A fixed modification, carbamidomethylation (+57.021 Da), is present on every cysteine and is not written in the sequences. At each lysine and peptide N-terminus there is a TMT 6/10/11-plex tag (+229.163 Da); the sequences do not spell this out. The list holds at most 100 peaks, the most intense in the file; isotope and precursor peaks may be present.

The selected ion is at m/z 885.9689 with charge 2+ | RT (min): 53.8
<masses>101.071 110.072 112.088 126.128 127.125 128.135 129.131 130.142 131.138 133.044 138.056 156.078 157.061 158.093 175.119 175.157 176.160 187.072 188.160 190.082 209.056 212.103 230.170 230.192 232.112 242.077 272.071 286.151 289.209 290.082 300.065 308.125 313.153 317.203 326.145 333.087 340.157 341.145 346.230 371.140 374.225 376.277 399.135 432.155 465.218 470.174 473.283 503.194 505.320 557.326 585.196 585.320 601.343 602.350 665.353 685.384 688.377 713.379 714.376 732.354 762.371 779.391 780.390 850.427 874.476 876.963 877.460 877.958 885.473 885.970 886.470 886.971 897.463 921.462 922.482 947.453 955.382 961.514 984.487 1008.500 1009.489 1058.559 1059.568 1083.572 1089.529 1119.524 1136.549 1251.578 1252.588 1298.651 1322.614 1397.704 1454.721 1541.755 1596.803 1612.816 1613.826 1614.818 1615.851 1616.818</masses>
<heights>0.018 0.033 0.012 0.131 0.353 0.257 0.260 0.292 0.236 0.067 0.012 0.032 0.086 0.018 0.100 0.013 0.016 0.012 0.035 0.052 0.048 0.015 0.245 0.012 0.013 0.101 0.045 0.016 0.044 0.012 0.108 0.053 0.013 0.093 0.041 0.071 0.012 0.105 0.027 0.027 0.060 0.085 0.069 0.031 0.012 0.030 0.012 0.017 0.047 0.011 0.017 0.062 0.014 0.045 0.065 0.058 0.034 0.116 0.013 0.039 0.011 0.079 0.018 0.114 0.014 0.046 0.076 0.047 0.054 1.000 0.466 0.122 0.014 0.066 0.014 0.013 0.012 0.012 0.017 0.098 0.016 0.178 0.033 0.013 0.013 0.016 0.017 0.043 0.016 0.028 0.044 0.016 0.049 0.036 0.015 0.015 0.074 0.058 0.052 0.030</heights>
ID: SGPNQPSSVSGALGQR [near certain]
Modifications: only the fixed ones
Elemental formula: C70[13C]4H124N23[15N]O26
Theoretical neutral mass: 1769.9223 Da
Error: +0.5 ppm
Precursor neutral mass: 1769.923 Da
Fragment assignments: 175.12 y1; 473.28 y4; 601.34 y6; 688.38 y7; 874.48 y9; 961.51 y10; 1058.56 y11; 1397.70 y14; 1454.72 y15; 317.20 b1; 374.23 b2; 585.32 b4; 713.38 b5; 897.46 b7; 984.49 b8; 1083.57 b9; 1298.65 b12; 1596.80 b15; 158.09 y1-17; 286.15 y2-17; 289.21 a1; 346.23 a2; 557.33 a4; 685.38 a5; 876.96 prec-18(2+); 877.46 prec-17(2+); 885.97 prec(2+); 313.15 int(QPS); 101.07 Q immonium; 112.09 R-17 immonium; 230.17 tag ion; 126.13 reporter ion; 127.13 reporter ion; 128.14 reporter ion; 129.13 reporter ion; 130.14 reporter ion; 131.14 reporter ion; 714.38 b5 13C; 877.96 prec-17(2+) 13C; 886.47 prec(2+) 13C; 886.97 prec(2+) 13C2; 1059.57 y11 13C

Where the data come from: Material from Felis catus was analysed. Sample conditions: material: serum. Digestion: trypsin. The instrument used was Q Exactive.